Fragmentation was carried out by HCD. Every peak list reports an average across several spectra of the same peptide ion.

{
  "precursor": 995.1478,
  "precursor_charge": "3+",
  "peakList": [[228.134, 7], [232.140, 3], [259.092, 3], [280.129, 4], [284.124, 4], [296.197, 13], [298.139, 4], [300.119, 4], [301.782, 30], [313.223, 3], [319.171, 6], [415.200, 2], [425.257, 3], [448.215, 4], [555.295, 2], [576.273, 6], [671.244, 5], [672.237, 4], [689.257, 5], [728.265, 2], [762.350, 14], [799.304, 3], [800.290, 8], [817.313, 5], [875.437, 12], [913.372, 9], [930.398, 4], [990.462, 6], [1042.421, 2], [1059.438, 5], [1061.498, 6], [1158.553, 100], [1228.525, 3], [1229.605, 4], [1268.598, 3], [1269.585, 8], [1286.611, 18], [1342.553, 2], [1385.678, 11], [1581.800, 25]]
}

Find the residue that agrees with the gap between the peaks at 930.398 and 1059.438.
The interval measures 129.040 and matches glutamate (E), residue mass 129.043.

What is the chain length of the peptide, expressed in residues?
The peptide is 27 residues long.

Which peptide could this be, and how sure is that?
#1 EEMNNAGAIEVLMPVVQPADLWQESGR 0.99

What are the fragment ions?
y2 at 232.140, y3 at 319.171, y4 at 448.215, y5 at 576.273, y6 at 762.350, y7 at 875.437, y8 at 990.462, y9 at 1061.498, y11 at 1286.611, y12 at 1385.678, y14 at 1581.800, b2 at 259.092, b6 at 689.257, b8 at 817.313, b9 at 930.398, b10 at 1059.438, y5-NH3++ at 280.129, y11-H2O at 1268.598, y11-NH3 at 1269.585, b6-H2O at 671.244, b7-H2O at 728.265, b8-H2O at 799.304, b8-NH3 at 800.290, b9-NH3 at 913.372, b10-NH3 at 1042.421, internal VQ at 228.134, internal PAD at 284.124, internal PVV at 296.197, internal DLW at 415.200, b6-H2O M+1 at 672.237

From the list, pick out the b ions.
b2, b6, b8, b9 and b10.

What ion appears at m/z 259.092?
m/z 259.092 = b2; the first 2 residues (EE), charge 1+.

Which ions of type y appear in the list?
y2, y3, y4, y5, y6, y7, y8, y9, y11, y12 and y14.